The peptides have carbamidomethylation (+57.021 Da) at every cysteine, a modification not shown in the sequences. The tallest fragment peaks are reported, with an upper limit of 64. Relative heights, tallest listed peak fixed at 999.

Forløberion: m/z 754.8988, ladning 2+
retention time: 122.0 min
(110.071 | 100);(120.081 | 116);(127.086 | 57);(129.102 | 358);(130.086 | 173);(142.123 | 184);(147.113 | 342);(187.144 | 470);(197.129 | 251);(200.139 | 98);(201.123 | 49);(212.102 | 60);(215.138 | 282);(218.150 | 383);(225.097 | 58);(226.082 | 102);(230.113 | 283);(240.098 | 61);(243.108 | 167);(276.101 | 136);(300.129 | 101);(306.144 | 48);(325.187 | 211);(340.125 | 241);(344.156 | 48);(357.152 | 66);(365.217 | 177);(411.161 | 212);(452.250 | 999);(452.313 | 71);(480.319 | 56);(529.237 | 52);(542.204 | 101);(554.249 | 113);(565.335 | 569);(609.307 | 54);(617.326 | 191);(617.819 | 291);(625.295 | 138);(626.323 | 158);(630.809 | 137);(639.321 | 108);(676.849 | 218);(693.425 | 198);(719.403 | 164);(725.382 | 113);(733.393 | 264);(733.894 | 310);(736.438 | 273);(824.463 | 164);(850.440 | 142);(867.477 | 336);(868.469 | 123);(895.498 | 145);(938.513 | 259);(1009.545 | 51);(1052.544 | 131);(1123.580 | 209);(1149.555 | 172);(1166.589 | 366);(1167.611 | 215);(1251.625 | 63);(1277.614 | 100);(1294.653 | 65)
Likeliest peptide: ITQNNAMK(+43.01)ISFAK - fairly confident or (+43.01)-ITQNNAMKISFAK - doubtful
The site of the modification is ambiguous.
PTMs: carbamylation on K8
Error: +0.9 ppm
Share of listed intensity explained: 62%
Cleavages seen: 11 of 12
Protein's organism: Homo sapiens
Identified fragments, assuming the first:
y_1+: 147.113
y_2+: 218.150
y_3+: 365.217
y_4+: 452.250
y_5+: 565.335
y_6+: 736.438
y_7+: 867.477
y_8+: 938.513
y_9+: 1052.544
y_10+: 1166.589
y_11+: 1294.653
b_2+: 215.138
y_1-H2O+: 129.102
y_1-NH3+: 130.086
y_2-H2O+: 200.139
y_2-NH3+: 201.123
y_6-NH3+: 719.403
y_7-NH3+: 850.440
y_11-NH3+: 1277.614
y_11-NH3++: 639.321
b_2-H2O+: 197.129
b_3-H2O+: 325.187
b_5-NH3+: 554.249
b_6-NH3+: 625.295
a_2+: 187.144
internal TQ-H2O: 212.102
internal TQ: 230.113
internal QN: 243.108
internal NNA: 300.129
internal SFA: 306.144
internal TQN: 344.156
internal QNN: 357.152
Imm-F: 120.081

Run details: The sample was sourced from Homo sapiens. Experimental condition: strain: LoVo. Digest: trypsin. Precursor fragmentation: HCD.